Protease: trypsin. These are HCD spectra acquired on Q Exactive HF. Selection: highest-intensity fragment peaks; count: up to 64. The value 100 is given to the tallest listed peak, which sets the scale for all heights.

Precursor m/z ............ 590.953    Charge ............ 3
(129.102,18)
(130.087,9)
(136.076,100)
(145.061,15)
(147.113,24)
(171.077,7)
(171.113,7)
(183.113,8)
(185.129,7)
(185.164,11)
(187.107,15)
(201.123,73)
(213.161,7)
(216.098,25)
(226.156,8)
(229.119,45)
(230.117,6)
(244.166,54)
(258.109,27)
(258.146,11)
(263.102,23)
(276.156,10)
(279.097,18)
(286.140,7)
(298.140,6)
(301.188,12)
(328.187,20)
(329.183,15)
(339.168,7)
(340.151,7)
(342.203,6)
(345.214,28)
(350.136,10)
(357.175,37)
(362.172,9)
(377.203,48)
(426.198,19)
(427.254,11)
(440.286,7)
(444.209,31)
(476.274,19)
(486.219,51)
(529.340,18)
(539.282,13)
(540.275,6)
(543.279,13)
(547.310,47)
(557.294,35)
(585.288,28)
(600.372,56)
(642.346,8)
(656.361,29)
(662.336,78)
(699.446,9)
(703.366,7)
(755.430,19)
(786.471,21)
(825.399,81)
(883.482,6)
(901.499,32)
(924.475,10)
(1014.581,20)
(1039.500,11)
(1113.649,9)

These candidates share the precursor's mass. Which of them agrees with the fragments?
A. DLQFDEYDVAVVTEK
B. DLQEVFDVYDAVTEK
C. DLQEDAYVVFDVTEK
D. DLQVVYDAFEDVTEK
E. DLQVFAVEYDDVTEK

B fits best. Matching b and y ions: 6 for A, 13 for B, 7 for C, 6 for D and 6 for E.

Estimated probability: 0.99
Assignments:
- y1, 147.113
- y2, 276.156
- y3, 377.203
- y4, 476.274
- y5, 547.310
- y6, 662.336
- y7, 825.399
- y8, 924.475
- y9, 1039.500
- b2, 229.119
- b3, 357.175
- b4, 486.219
- b5, 585.288
- y1-H2O, 129.102
- y1-NH3, 130.087
- y2-H2O, 258.146
- b3-H2O, 339.168
- b3-NH3, 340.151
- a2, 201.123
- a3, 329.183
- a5, 557.294
- int AV, 171.113
- int QE, 258.109
- int FD, 263.102
- int YD, 279.097
- int DAV, 286.140
- int YDA, 350.136
- int VFD, 362.172
- immonium Y, 136.076